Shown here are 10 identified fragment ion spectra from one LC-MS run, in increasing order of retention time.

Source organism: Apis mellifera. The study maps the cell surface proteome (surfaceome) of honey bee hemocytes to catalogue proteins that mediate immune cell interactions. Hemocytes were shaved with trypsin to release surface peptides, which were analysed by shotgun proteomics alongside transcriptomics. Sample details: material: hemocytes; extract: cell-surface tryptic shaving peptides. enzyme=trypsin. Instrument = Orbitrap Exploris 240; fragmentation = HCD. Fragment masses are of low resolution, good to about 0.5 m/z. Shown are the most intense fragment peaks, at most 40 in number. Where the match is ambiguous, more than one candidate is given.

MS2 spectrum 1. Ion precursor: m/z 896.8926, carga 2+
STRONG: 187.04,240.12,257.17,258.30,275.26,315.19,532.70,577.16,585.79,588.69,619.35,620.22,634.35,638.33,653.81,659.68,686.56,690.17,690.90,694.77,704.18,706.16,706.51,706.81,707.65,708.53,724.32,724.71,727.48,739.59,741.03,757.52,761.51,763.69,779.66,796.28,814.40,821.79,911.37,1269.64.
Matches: {"GEQQQNEM[+15.9949]NVQTDQK": "fairly high"}
From protein: peptidylprolyl isomerase (LOC725976, A0A7M7INY7); Protein positions: 229-243
Ion assignments: b2 (187.04), y2-H2O (257.17), y2 (275.26), b3 (315.19), y5 (619.35), b7 (814.40)

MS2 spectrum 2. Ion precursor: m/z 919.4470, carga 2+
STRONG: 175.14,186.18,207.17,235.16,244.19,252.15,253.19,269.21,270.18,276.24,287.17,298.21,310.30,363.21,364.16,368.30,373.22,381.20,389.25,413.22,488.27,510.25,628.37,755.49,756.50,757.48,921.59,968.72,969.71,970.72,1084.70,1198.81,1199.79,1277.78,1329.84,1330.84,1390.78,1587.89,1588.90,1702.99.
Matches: {"HNEEMNDNVGPLVITR": "high"}
From protein: CDGSH iron-sulfur domain-containing protein 2 homologue (410636, A0A7M7GMV3); Protein positions: 117-132
Ion assignments: y1 (175.14), b2-NH3 (235.16), b2 (252.15), y2 (276.24), b3-H2O (363.21), b3 (381.20), y3 (389.25), y4 (488.27), b4 (510.25), y7 (755.49), y9 (968.72)

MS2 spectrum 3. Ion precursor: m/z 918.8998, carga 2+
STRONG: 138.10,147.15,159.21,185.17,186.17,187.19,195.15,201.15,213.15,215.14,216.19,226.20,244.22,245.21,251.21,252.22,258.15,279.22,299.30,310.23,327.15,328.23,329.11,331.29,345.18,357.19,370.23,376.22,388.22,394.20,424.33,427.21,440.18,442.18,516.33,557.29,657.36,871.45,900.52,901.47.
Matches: {"DYDVNETEFSNVNYK": "fairly high"}
From protein: Mitochondrial import inner membrane translocase subunit Tim29 (LOC727515, A0A7M7G939); Protein positions: 198-212
Ion assignments: y1 (147.15), a2 (251.21), b2 (279.22), y2 (310.23), b3-H2O (376.22), b3 (394.20), y3 (424.33), y7 (871.45)

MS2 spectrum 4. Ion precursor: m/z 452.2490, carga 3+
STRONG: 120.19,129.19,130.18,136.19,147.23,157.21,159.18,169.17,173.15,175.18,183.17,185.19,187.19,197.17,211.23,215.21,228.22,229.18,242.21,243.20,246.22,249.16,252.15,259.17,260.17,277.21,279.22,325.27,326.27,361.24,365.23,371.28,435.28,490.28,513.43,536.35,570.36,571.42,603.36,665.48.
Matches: {"EEVQVSLGPQLR": "fairly high"}
From protein: 40S ribosomal protein S14 (Rps14, A0A7M6UPZ6); Protein positions: 11-22
Ion assignments: y1 (175.18), b2 (259.17), y8++ (435.28), y4 (513.43), y5 (570.36)

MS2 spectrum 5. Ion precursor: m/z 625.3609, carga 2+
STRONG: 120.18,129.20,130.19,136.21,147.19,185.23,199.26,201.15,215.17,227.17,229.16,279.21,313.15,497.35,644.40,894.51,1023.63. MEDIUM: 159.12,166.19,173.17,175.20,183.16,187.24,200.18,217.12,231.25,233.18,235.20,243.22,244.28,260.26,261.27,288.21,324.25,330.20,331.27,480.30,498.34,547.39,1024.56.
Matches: {"KFLNSISEALK": "fairly high"}
From protein: Neprilysin-1 (100577845, A0A7M7GU97); Protein positions: 476-486
Ion assignments: immonium F (120.18), y1-H2O (129.20), y1 (147.19), y2-NH3 (243.22), y2 (260.26), y3-H2O (313.15), y3 (331.27), y5 (547.39)

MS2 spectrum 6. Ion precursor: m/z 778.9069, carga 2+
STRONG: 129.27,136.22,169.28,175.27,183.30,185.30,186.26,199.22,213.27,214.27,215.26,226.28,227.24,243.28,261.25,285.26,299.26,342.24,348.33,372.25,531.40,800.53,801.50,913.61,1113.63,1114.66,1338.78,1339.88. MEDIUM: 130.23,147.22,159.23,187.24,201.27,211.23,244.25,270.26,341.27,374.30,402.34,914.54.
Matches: {"LESSNILPGDVAWR": "fairly high"}
From protein: Alanine--tRNA ligase (411923, A0A7M7R7B2); Protein positions: 400-413
Ion assignments: immonium W (159.23), y1 (175.27), a2 (215.26), b2 (243.28), y4 or b5 (531.40), y7 (800.53), y7 13C (801.50), y8 (913.61), y8 13C (914.54)

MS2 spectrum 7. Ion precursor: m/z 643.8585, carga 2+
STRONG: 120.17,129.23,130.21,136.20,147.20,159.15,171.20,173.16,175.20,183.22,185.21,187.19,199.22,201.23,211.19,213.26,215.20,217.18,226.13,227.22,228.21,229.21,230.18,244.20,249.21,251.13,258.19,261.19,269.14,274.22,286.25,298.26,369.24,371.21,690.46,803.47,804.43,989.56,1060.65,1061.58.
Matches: {"LLAWIGETEVR": "high"}
From protein: Uncharacterized protein LOC551356 isoform X1 (LOC551356, A0A7M7MXR6); Protein positions: 16045-16055
Ion assignments: immonium W (159.15), y1 (175.20), a2 (199.22), b2 (227.22), y2 (274.22), b3 (298.26), y6 (690.46), y7 (803.47), y7 13C (804.43), y8 (989.56), y9 (1060.65), y9 13C (1061.58)

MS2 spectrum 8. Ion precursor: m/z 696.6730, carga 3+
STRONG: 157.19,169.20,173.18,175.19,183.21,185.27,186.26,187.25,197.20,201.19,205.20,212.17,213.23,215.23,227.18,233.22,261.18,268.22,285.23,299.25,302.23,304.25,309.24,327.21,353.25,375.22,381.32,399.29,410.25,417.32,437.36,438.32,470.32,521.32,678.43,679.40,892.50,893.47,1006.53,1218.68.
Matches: {"FLSLTPPNPDNPNEDYVR": "fairly high"}
From protein: Eukaryotic translation initiation factor 3 subunit L (552056, A0A7M7R857); Protein positions: 384-401
Ion assignments: y1-H2O (157.19), y1 (175.19), a2 (233.22), b2 (261.18), y3 (437.36), y7 (892.50), y7 13C (893.47), y8 (1006.53), y10 (1218.68)

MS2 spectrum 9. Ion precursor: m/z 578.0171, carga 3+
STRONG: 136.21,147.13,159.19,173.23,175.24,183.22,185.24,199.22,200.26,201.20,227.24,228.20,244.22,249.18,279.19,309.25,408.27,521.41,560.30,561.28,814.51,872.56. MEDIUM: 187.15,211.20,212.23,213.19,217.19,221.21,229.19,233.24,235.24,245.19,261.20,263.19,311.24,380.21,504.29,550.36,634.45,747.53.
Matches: {"IIIPPNVIIQQENLK": "fairly high"}
From protein: Integrin alpha-PS1 isoform X1 (LOC552742, A0A7M7RDN6); Protein positions: 1003-1017
Ion assignments: y1 (147.13), a2 (199.22), b2 (227.24), y6++ (380.21), b7 (747.53), y7 (872.56)

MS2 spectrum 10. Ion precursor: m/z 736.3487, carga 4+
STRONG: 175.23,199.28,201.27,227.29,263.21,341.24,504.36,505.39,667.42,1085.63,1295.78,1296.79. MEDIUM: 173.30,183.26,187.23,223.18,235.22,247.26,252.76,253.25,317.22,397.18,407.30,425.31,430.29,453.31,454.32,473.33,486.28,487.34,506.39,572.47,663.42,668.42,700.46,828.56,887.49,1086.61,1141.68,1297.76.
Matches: {"LSNDMGEVSYVSLDHPIPTGYYPTMR": "fairly high"}
From protein: Hexamerin 70b (Hex70b, Q6J4Q1); Protein positions: 274-299
Ion assignments: a2 (173.30), y1 (175.23), b2-H2O (183.26), b2 (201.27), y4++ (252.76), y3 (407.30), b4 (430.29), y4-NH3 (487.34), y4 (504.36), y4 13C (505.39), y5 (667.42), y5 13C (668.42), y7 (887.49), y9 (1085.63), y9 13C (1086.61), y11 (1295.78), y11 13C (1296.79)